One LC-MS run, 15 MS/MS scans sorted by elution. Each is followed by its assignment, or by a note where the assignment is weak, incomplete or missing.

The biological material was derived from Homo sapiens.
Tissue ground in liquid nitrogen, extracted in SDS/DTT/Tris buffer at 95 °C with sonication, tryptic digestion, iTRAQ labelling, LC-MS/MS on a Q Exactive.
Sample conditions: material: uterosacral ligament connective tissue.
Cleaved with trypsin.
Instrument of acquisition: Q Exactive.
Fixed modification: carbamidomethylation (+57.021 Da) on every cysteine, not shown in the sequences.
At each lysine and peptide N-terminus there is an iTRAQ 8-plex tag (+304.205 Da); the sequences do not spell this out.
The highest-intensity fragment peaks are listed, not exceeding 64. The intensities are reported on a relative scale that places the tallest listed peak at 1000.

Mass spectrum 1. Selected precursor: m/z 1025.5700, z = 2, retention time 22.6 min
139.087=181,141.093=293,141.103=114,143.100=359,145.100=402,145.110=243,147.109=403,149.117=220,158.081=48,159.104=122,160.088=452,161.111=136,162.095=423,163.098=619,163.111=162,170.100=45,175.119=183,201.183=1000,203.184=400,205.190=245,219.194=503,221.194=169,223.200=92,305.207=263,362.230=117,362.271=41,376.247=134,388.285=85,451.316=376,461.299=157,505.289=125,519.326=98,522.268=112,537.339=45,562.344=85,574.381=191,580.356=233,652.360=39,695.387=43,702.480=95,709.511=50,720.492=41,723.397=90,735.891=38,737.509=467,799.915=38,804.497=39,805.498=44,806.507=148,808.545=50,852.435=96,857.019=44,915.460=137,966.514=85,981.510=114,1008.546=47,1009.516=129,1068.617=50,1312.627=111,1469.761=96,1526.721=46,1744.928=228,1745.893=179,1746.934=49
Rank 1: KAMEGAGTDEK with an M+1 precursor
Conf.: 0.80
Neutral mass: 2049.125 Da (M+1 peak)
Identified fragments: 451.316 (y1 +K), 580.356 (y2 +E), 695.387 (y3 +D), 981.510 (y7), 1312.627 (y10 +AME), 737.509 (b1 +K), 808.545 (b2 +A), 1068.617 (b4 +ME), 799.915 (b10²⁺), 562.344 (y2-H2O), 709.511 (a1)

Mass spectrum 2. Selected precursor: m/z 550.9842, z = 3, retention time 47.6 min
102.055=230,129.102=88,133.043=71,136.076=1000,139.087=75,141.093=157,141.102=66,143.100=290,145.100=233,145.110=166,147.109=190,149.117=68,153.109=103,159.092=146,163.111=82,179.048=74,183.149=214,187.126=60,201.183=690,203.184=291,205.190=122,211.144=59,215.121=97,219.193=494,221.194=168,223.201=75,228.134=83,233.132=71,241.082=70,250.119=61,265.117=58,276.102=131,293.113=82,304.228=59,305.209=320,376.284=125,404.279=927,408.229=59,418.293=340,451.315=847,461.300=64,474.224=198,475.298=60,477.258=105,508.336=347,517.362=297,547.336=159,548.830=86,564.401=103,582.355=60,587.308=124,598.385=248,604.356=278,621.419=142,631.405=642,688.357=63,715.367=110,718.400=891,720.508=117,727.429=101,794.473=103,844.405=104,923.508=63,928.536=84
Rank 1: VINYEEFK with an M+1 precursor
Conf.: 0.99
Molecular formula: C63[13C]14H120N16[15N]2O21
Neutral mass: 1649.931 Da (M+1 peak)
Identified fragments: 451.315 (y1 +K), 598.385 (y2 +F), 727.429 (y3 +E), 404.279 (b1 +V), 517.362 (b2 +I), 631.405 (b3 +N), 794.473 (b4 +Y), 923.508 (b5 +E), 376.284 (a1), 102.055 (Imm-E), 136.076 (Imm-Y), 305.209 (intact tag)

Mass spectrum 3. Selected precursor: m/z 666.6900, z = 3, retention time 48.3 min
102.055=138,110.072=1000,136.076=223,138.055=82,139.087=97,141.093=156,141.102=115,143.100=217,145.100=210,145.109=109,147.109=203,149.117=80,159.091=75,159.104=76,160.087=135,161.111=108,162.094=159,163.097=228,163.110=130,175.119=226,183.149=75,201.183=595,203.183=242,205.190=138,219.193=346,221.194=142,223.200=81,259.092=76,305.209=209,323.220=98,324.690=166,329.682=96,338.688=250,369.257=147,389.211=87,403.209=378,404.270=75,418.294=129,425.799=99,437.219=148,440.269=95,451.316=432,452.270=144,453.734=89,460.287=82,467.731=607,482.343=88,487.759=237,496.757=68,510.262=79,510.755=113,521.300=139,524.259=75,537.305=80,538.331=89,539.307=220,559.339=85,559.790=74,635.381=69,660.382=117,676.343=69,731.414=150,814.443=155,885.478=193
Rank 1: FSHEEIAM(ox)ATVTALR with an M+2 precursor
Conf.: 0.99
Molecular formula: C80[13C]7H142N23[15N]O27S
Neutral mass: 1997.048 Da (M+2 peak)
Identified fragments: 175.119 (y1 +R), 460.287 (y4 +TAL), 539.307 (b2 +FS), 338.688 (b3²⁺ +H), 403.209 (b4²⁺ +E), 467.731 (b5²⁺ +E), 559.790 (b7²⁺ +IA), 521.300 (b2-H2O), 329.682 (b3-H2O²⁺), 102.055 (Imm-E), 110.072 (Imm-H), 305.209 (intact tag)

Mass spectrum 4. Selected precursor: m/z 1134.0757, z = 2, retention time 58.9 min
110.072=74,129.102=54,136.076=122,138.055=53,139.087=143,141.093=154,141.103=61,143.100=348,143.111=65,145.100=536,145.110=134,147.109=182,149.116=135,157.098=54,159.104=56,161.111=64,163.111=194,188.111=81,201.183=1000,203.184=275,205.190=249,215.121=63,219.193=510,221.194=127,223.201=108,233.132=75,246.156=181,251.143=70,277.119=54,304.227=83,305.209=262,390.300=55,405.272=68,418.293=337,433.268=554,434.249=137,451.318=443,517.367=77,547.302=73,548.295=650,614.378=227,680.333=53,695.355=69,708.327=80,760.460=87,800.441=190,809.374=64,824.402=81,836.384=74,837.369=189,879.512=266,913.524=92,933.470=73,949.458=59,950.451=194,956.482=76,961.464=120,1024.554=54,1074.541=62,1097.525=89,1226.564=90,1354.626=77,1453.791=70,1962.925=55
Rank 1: QN(deam)CELFEQLGEYK
Conf.: 0.75
Alternative assignments: Q(deam)NCELFEQLGEYK (0.20)
The fragments leave the site open.
Neutral mass: 2266.137 Da
Identified fragments for the leading candidate: 451.318 (y1 +K), 614.378 (y2 +Y), 800.441 (y4 +GE), 913.524 (y5 +L), 433.268 (b1 +Q), 548.295 (b2 +N(deam)), 708.327 (b3 +C), 837.369 (b4 +E), 950.451 (b5 +L), 1097.525 (b6 +F), 1226.564 (b7 +E), 1354.626 (b8 +Q), 1024.554 (y6-NH3), 405.272 (a1), 680.333 (a3), 809.374 (a4), 136.076 (Imm-Y)

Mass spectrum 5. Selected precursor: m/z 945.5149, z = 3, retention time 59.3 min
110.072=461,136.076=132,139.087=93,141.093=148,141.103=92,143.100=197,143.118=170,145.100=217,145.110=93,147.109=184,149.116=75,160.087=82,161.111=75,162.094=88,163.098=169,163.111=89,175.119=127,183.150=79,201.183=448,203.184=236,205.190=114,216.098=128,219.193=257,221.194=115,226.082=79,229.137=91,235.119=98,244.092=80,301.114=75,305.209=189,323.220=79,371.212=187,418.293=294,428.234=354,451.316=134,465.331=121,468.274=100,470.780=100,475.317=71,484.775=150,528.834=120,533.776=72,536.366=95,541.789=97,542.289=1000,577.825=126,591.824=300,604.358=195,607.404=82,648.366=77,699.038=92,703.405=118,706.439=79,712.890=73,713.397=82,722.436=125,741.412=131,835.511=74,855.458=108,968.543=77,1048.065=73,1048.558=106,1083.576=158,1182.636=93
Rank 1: LGEHNIEVLEGNEQFINAAK with an M+1 precursor
Conf.: 0.75
Neutral mass: 2833.523 Da (M+1 peak)
Identified fragments: 451.316 (y1 +K), 418.293 (b1 +L), 475.317 (b2 +G), 604.358 (b3 +E), 741.412 (b4 +H), 371.212 (b4²⁺), 855.458 (b5 +N), 428.234 (b5²⁺), 968.543 (b6 +I), 484.775 (b6²⁺), 301.114 (int. EGN), 110.072 (Imm-H), 305.209 (intact tag)

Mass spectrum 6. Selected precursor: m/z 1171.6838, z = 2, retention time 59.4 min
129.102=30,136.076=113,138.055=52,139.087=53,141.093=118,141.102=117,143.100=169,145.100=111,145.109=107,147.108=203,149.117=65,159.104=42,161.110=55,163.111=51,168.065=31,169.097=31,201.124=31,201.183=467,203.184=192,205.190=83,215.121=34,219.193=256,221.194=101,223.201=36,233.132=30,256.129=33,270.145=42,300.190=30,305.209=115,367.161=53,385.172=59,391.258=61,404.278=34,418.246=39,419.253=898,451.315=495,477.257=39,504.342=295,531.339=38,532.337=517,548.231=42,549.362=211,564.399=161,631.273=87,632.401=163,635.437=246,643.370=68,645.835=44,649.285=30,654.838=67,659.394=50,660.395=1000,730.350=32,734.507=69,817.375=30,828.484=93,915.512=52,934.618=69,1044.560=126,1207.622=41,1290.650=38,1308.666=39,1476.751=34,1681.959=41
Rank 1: NLQPASEYTVSLVAIK with an M+1 precursor
Conf.: 0.99
Molecular formula: C92[13C]14H177N25[15N]2O31
Neutral mass: 2341.353 Da (M+1 peak)
Identified fragments: 451.315 (y1 +K), 564.399 (y2 +I), 635.437 (y3 +A), 734.507 (y4 +V), 934.618 (y6 +SL), 1681.959 (y13), 419.253 (b1 +N), 532.337 (b2 +L), 660.395 (b3 +Q), 828.484 (b5 +PA), 915.512 (b6 +S), 1044.560 (b7 +E), 1207.622 (b8 +Y), 1308.666 (b9 +T), 643.370 (b3-NH3), 1290.650 (b9-H2O), 1476.751 (b11-H2O), 391.258 (a1), 504.342 (a2), 632.401 (a3), 141.102 (int. PA-CO), 169.097 (int. PA), 201.124 (int. TV), 256.129 (int. PAS), 300.190 (int. VSL), 385.172 (int. PASE), 548.231 (int. PASEY), 136.076 (Imm-Y), 305.209 (intact tag)

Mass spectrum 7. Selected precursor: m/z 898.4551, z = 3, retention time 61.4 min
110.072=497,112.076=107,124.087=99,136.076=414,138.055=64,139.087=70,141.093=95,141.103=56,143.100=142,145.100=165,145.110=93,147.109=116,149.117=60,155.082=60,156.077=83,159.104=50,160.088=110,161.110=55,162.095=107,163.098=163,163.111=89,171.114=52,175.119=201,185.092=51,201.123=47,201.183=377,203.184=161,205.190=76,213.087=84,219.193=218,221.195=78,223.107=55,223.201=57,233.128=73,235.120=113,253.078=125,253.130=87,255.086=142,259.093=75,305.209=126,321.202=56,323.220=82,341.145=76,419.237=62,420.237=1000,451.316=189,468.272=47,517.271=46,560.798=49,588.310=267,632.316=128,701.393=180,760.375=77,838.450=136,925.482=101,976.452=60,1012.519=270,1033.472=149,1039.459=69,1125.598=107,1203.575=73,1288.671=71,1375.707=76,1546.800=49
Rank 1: DPDQTDGLGLSYLSSHIANVER with an M+2 precursor
Conf.: 0.99
Molecular formula: C108[13C]7H183N32[15N]O41
Neutral mass: 2692.343 Da (M+2 peak)
Identified fragments: 175.119 (y1 +R), 517.271 (y4 +NVE), 588.310 (y5 +A), 701.393 (y6 +I), 838.450 (y7 +H), 925.482 (y8 +S), 1012.519 (y9 +S), 1125.598 (y10 +L), 1288.671 (y11 +Y), 1375.707 (y12 +S), 420.237 (b1 +D), 632.316 (b3 +PD), 760.375 (b4 +Q), 976.452 (b6 +TD), 1033.472 (b7 +G), 1203.575 (b9 +LG), 171.114 (int. GL), 185.092 (int. PD-CO), 201.123 (int. LS), 213.087 (int. PD), 341.145 (int. PDQ), 110.072 (Imm-H), 136.076 (Imm-Y)

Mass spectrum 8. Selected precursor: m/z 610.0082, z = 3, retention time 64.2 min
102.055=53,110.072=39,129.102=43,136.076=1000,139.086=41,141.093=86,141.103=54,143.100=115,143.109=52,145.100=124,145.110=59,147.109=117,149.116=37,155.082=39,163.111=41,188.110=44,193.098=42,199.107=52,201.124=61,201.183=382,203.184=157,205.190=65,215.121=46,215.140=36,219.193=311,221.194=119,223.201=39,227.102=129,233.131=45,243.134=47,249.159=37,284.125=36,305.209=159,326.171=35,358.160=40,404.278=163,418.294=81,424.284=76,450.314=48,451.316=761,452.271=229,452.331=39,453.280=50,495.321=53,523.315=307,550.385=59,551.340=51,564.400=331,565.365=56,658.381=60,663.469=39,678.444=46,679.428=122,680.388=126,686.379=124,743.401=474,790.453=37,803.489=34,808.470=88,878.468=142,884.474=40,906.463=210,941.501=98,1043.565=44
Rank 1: FAYGYIEDLK with an M+1 precursor
Conf.: 0.99
Molecular formula: C73[13C]14H131N17[15N]2O23
Neutral mass: 1827.003 Da (M+1 peak)
Identified fragments: 451.316 (y1 +K), 564.400 (y2 +L), 679.428 (y3 +D), 808.470 (y4 +E), 523.315 (b2 +FA), 686.379 (b3 +Y), 743.401 (b4 +G), 906.463 (b5 +Y), 790.453 (y4-H2O), 452.271 (y5-H2O²⁺), 424.284 (a1), 495.321 (a2), 658.381 (a3), 878.468 (a5), 215.140 (int. IE-CO), 243.134 (int. IE), 358.160 (int. IED), 102.055 (Imm-E), 136.076 (Imm-Y), 305.209 (intact tag)

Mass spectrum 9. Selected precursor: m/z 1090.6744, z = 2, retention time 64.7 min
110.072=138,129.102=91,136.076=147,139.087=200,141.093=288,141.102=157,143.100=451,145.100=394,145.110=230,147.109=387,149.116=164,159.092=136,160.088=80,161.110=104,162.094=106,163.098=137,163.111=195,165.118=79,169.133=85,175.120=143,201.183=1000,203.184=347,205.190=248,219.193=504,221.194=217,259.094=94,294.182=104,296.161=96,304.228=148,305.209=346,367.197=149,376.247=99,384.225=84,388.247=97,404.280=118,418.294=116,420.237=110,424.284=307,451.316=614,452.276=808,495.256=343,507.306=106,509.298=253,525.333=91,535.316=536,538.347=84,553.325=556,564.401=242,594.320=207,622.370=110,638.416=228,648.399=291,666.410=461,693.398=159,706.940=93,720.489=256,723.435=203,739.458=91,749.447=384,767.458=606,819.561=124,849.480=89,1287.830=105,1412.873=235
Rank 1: FTITPPTAQVVGVLK with an M+1 precursor
Conf.: 0.99
Molecular formula: C88[13C]14H171N23[15N]2O26
Neutral mass: 2179.334 Da (M+1 peak)
Identified fragments: 451.316 (y1 +K), 564.401 (y2 +L), 720.489 (y4 +GV), 819.561 (y5 +V), 1412.873 (y11), 706.940 (y11²⁺), 452.276 (b1 +F), 553.325 (b2 +T), 666.410 (b3 +I), 767.458 (b4 +T), 535.316 (b2-H2O), 648.399 (b3-H2O), 749.447 (b4-H2O), 424.284 (a1), 525.333 (a2), 638.416 (a3), 739.458 (a4), 296.161 (int. TPP), 367.197 (int. PPTA), 384.225 (int. QVVG), 495.256 (int. PPTAQ), 594.320 (int. PPTAQV), 305.209 (intact tag)

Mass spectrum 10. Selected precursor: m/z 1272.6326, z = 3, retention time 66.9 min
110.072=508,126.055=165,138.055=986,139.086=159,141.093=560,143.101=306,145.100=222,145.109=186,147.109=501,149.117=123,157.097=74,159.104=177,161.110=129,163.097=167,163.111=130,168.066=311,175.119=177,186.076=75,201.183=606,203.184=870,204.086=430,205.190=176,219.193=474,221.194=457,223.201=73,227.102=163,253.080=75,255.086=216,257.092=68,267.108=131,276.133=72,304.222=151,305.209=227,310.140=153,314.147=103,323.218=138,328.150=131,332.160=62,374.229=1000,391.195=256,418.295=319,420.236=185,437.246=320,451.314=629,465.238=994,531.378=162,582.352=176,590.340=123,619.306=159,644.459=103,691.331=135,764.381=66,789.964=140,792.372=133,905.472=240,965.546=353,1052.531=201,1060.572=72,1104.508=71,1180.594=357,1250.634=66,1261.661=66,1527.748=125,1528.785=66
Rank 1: CPETLFQPSFIGM(ox)ESAGIHETTYNSIMK with an M+3 precursor
Conf.: 0.60
Alternative assignments: CPETLFQP(ox)SFIGMESAGIHETTYNSIMK with an M+3 precursor (0.30)
The fragments leave the site open.
Neutral mass: 3814.876 Da (M+3 peak)
Identified fragments for the leading candidate: 451.314 (y1 +K), 582.352 (y2 +M), 1261.661 (y8), 1527.748 (y10 +HE), 764.381 (y10²⁺), 465.238 (b1 +C), 691.331 (b3 +PE), 792.372 (b4 +T), 905.472 (b5 +L), 1052.531 (b6 +F), 1180.594 (b7 +Q), 437.246 (a1), 332.160 (int. SIM), 110.072 (Imm-H), 305.209 (intact tag)

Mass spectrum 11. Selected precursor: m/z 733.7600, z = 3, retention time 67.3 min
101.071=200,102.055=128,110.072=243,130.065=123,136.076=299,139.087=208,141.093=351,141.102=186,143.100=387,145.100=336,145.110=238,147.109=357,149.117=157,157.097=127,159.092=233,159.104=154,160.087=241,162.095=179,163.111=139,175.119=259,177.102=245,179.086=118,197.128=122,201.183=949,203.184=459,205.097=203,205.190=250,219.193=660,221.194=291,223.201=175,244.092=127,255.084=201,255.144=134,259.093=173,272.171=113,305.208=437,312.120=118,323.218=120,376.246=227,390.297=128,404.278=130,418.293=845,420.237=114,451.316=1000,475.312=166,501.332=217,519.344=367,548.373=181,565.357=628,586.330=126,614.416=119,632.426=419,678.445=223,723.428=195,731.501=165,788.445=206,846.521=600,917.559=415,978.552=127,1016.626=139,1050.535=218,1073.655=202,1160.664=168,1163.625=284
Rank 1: LTIVDAVGFGDQINK with an M+1 precursor
Conf.: 0.99
Molecular formula: C85[13C]14H164N24[15N]2O29
Neutral mass: 2198.258 Da (M+1 peak)
Identified fragments: 451.316 (y1 +K), 565.357 (y2 +N), 678.445 (y3 +I), 978.552 (y6 +GDQ), 418.293 (b1 +L), 519.344 (b2 +T), 632.426 (b3 +I), 731.501 (b4 +V), 846.521 (b5 +D), 917.559 (b6 +A), 1016.626 (b7 +V), 1073.655 (b8 +G), 501.332 (b2-H2O), 614.416 (b3-H2O), 390.297 (a1), 101.071 (Imm-Q)

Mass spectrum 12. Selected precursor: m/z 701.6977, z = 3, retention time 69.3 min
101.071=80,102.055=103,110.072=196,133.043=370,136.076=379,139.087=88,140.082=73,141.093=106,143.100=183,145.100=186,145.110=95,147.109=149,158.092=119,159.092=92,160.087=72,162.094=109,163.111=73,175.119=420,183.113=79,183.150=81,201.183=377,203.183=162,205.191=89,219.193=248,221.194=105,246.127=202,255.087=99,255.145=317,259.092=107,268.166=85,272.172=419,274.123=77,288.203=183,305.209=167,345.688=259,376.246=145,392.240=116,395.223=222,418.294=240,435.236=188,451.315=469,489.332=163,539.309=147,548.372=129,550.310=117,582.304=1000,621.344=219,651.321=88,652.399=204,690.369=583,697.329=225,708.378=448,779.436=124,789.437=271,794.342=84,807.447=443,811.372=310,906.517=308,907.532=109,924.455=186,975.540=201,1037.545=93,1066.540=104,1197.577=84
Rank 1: SGTASVVCLLNN(deam)FYPR
Conf.: 0.99
Molecular formula: C86[13C]7H147N24[15N]O28S
Precursor mass error: -2.9 ppm
Neutral mass: 2102.071 Da
Identified fragments: 175.119 (y1 +R), 272.172 (y2 +P), 435.236 (y3 +Y), 582.304 (y4 +F), 697.329 (y5 +N(deam)), 811.372 (y6 +N), 924.455 (y7 +L), 1037.545 (y8 +L), 1197.577 (y9 +C), 392.240 (b1 +S), 550.310 (b3 +GT), 621.344 (b4 +A), 708.378 (b5 +S), 807.447 (b6 +V), 906.517 (b7 +V), 1066.540 (b8 +C), 158.092 (y1-NH3), 255.145 (y2-NH3), 794.342 (y6-NH3), 690.369 (b5-H2O), 789.437 (b6-H2O), 246.127 (int. CL-CO), 274.123 (int. CL), 133.043 (Imm-C(cam)), 136.076 (Imm-Y)

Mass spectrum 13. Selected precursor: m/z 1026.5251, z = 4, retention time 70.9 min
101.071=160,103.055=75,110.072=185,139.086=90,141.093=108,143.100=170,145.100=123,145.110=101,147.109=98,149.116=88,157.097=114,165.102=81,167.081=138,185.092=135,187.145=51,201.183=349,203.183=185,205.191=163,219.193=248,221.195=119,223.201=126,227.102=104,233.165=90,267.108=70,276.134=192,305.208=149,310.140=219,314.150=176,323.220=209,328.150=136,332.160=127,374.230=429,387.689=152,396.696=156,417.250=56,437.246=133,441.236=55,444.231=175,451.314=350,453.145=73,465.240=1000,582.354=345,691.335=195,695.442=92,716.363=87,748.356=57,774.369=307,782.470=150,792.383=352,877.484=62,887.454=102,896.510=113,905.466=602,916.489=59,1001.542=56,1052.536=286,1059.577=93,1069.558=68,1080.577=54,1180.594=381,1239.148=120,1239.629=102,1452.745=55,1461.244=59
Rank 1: FRCPETLFQPSFIGMESAGIHETTYNSIMK with an M+3 precursor
Conf.: 0.60
Neutral mass: 4102.071 Da (M+3 peak)
Identified fragments: 451.314 (y1 +K), 582.354 (y2 +M), 695.442 (y3 +I), 782.470 (y4 +S), 896.510 (y5 +N), 1059.577 (y6 +Y), 101.071 (Imm-Q), 110.072 (Imm-H), 305.208 (intact tag)

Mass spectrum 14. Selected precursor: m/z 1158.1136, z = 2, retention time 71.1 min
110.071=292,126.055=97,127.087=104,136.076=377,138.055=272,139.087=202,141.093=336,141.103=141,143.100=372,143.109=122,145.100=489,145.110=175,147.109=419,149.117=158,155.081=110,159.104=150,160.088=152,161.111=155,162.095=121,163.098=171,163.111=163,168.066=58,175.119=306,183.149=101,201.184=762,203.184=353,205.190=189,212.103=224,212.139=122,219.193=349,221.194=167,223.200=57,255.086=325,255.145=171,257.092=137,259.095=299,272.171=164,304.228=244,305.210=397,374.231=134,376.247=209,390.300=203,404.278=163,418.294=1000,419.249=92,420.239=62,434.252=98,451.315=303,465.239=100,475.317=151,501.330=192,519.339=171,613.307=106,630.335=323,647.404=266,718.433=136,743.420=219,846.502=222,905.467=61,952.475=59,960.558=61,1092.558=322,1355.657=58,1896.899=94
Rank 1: LTQAQIFDYGEIPNFPR with an M+2 precursor
Conf.: 0.98
Molecular formula: C100[13C]7H161N26[15N]O30
Neutral mass: 2314.213 Da (M+2 peak)
Identified fragments: 175.119 (y1 +R), 272.171 (y2 +P), 419.249 (y3 +F), 630.335 (y5 +PN), 743.420 (y6 +I), 465.239 (y8²⁺ +GE), 1092.558 (y9 +Y), 418.294 (b1 +L), 519.339 (b2 +T), 647.404 (b3 +Q), 718.433 (b4 +A), 846.502 (b5 +Q), 255.145 (y2-NH3), 613.307 (y5-NH3), 501.330 (b2-H2O), 390.300 (a1), 136.076 (Imm-Y)

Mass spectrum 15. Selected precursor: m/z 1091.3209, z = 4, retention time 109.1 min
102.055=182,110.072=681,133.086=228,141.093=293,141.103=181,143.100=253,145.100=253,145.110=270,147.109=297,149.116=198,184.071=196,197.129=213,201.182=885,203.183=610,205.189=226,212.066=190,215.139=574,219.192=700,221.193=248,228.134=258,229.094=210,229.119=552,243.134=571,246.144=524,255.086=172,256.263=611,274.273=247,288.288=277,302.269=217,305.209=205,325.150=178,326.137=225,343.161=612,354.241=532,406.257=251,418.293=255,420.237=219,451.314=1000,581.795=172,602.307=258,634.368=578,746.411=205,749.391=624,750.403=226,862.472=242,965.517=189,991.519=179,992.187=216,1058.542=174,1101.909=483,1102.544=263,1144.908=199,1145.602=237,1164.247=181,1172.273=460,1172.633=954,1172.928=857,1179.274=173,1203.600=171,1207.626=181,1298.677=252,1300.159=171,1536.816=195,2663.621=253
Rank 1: TIDDLEETLASAKEENVEIHQTLDQTLLELN(deam)NL with an M+1 precursor
Conf.: 0.30
Alternative assignments: TIDDLEETLASAKEENVEIHQTLDQTLLELNNL with an M+2 precursor (0.25); TIDDLEETLASAKEENVEIHQTLDQ(deam)TLLELNNL with an M+1 precursor (0.10); TIDDLEETLASAKEENVEIHQ(deam)TLDQTLLELNNL with an M+1 precursor (0.10)
Either deamidation, or the instrument picked a heavier isotope.
Neutral mass: 4361.254 Da (M+1 peak)
Identified fragments for the leading candidate: 246.144 (y2 +NL), 406.257 (b1 +T), 634.368 (b3 +ID), 749.391 (b4 +D), 862.472 (b5 +L), 991.519 (b6 +E), 1298.677 (b18²⁺), 992.187 (b21³⁺ +IHQ), 1101.909 (b24³⁺ +TLD), 228.134 (y2-H2O), 229.119 (y2-NH3), 343.161 (y3-H2O), 1102.544 (b7-H2O), 1203.600 (b8-H2O), 102.055 (Imm-E), 110.072 (Imm-H), 305.209 (intact tag)